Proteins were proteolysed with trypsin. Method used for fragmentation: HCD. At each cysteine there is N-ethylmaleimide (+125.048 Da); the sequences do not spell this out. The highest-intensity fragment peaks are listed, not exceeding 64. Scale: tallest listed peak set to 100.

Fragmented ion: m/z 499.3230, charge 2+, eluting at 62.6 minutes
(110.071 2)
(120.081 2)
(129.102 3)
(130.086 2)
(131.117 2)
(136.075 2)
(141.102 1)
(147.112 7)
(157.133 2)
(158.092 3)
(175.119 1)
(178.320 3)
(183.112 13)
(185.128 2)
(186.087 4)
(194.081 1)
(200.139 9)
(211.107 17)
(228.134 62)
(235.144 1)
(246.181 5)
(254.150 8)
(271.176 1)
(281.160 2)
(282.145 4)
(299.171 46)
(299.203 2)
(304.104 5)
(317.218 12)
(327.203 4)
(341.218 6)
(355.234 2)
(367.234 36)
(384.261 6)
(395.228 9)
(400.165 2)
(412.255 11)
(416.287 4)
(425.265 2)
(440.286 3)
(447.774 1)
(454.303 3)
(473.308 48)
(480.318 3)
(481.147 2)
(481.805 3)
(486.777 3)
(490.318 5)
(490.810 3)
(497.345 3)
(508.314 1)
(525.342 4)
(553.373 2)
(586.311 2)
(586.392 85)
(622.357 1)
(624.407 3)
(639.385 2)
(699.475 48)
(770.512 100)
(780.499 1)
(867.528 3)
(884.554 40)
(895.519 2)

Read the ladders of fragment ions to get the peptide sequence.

The precursor ion at m/z 499.3230 carries charge 2+, so its neutral mass is 996.631 Da.

y series, read from the C-terminus, beginning at water plus a proton (19.018):
y1 147.112: +128.094 = K
y2 246.181: +99.069 = V
y3 317.218: +71.037 = A
y4 416.287: +99.069 = V
y5 473.308: +57.021 = G
y6 586.392: +113.084 = L/I
y7 699.475: +113.083 = L/I
y8 770.512: +71.037 = A
y9 884.554: +114.042 = N
Step from the last y ion to MH+: 113.08 = L/I

Starting from a proton (1.007), the b series reads from the N-terminus:
b2 228.134: +227.127 = a gap that could be A + R, or L/I + N, or Q + V
b3 299.171: +71.037 = A
b4 412.255: +113.084 = L/I
b5 525.342: +113.087 = L/I

LNALLGVAVK, calculated mass 996.633 Da, is the peptide that was matched. The ladders do not distinguish L from I.

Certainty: 99%
Peak labels: 129.102 (y1-H2O); 130.086 (y1-NH3); 147.112 (y1); 157.133 (AL-CO internal); 158.092 (NA-CO internal); 185.128 (AL internal); 186.087 (NA internal); 200.139 (a2); 211.107 (b2-NH3); 228.134 (b2); 246.181 (y2); 271.176 (a3); 281.160 (b3-H2O); 282.145 (b3-NH3); 299.171 (b3); 317.218 (y3); 327.203 (GVAV internal); 341.218 (LGVA internal); 355.234 (ALLG internal); 384.261 (a4); 395.228 (b4-NH3); 412.255 (b4); 416.287 (y4); 473.308 (y5); 490.318 (precursor-H2O++); 490.810 (precursor-NH3++); 497.345 (a5); 508.314 (b5-NH3); 525.342 (b5); 586.392 (y6); 699.475 (y7); 770.512 (y8); 867.528 (y9-NH3); 884.554 (y9)